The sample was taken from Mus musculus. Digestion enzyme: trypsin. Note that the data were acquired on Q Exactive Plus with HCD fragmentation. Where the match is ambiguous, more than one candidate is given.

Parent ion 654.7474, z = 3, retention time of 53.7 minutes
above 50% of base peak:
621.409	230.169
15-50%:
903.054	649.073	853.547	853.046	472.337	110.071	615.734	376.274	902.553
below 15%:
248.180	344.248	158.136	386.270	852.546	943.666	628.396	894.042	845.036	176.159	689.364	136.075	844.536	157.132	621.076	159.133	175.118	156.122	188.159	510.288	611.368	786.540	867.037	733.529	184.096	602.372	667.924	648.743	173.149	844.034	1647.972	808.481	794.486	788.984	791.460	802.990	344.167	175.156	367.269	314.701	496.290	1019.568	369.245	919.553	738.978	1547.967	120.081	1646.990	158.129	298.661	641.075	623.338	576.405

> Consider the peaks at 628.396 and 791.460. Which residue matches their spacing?
The two peaks differ by 163.064; this matches tyrosine (Y), residue mass 163.063.

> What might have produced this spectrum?
  (+229.16)-RLEYK(+100.02)PIK(+229.16)K(+229.16), strong, 90%

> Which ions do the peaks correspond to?
mz,ion
376.274,y1
733.529,y2
367.269,y2++
943.666,y4
472.337,y4++
667.924,y6++
788.984,y8++
386.270,b1
628.396,b3
314.701,b3++
791.460,b4
1019.568,b5
510.288,b5++
611.368,b3-NH3
648.743,precursor-H2O+++
649.073,precursor-NH3+++
136.075,Imm-Y
230.169,cleaved tag

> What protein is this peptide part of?
Pyruvate carboxylase, mitochondrial (Pc, Q05920), residues 31 to 39; it is shared, with other genes numbering 1.

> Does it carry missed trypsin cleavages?
After R1 and K8; 2 in total.